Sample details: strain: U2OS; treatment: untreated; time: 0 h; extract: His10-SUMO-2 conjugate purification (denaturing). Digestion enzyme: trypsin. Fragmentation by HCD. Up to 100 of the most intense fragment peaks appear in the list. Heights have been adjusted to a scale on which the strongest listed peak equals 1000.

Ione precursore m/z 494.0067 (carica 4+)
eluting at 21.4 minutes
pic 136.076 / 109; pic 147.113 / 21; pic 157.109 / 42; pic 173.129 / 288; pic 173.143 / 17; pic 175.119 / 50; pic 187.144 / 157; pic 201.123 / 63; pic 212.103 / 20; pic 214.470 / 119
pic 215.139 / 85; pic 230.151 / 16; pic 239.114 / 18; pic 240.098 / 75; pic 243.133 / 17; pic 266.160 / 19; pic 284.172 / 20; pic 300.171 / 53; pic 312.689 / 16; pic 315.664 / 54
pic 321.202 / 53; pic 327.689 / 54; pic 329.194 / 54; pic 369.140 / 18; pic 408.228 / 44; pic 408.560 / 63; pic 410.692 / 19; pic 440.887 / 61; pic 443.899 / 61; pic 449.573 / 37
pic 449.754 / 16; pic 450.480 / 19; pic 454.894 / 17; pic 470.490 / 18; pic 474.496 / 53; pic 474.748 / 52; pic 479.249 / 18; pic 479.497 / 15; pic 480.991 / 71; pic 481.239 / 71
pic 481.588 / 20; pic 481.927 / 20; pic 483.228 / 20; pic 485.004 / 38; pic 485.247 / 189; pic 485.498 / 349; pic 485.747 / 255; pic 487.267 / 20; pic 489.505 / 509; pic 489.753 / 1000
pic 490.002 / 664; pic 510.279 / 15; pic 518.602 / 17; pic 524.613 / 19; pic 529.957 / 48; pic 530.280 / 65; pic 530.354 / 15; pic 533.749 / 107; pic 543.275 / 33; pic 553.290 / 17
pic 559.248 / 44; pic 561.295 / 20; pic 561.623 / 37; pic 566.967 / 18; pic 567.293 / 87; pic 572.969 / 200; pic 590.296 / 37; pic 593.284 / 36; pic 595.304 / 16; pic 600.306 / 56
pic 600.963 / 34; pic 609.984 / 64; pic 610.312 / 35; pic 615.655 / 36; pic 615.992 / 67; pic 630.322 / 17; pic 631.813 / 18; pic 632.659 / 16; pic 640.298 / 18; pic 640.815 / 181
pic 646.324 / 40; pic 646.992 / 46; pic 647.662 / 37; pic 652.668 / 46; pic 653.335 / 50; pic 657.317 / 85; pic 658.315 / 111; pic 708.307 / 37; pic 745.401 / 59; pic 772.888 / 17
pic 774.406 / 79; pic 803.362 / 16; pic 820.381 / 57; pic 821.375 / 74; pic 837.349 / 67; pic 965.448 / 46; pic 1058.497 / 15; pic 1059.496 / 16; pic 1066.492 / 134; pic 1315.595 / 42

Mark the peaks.
| m/z | ion |
|---|---|
| 175.119 | y1 +R |
| 329.194 | y3 +PG |
| 321.202 | y5^2+ +RR |
| 214.470 | y5^3+ |
| 449.754 | y7^2+ +QE |
| 300.171 | y7^3+ |
| 449.573 | y10^3+ +RYE |
| 487.267 | y11^3+ +L |
| 529.957 | y12^3+ +Q |
| 572.969 | y13^3+ +E |
| 615.655 | y14^3+ +Q |
| 600.306 | b14^3+ |
| 157.109 | y1-H2O |
| 312.689 | y5-NH3^2+ |
| 239.114 | b2-H2O |
| 240.098 | b2-NH3 |
| 369.140 | b3-NH3 |
| 1058.497 | b8-NH3 |
| 593.284 | b9-H2O^2+ |
| 1315.595 | b10-NH3 |
| 489.505 | parent-H2O^4+ |
| 489.753 | parent-NH3^4+ |
| 136.076 | immonium Y |
| 490.002 | parent-NH3^4+ M+1 |
| 615.992 | y14^3+ M+1 |
| 1059.496 | b8-NH3 M+1 |

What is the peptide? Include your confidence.
QQEQLRYEQERRPGR
Probability: 99%
Close rivals: nothing close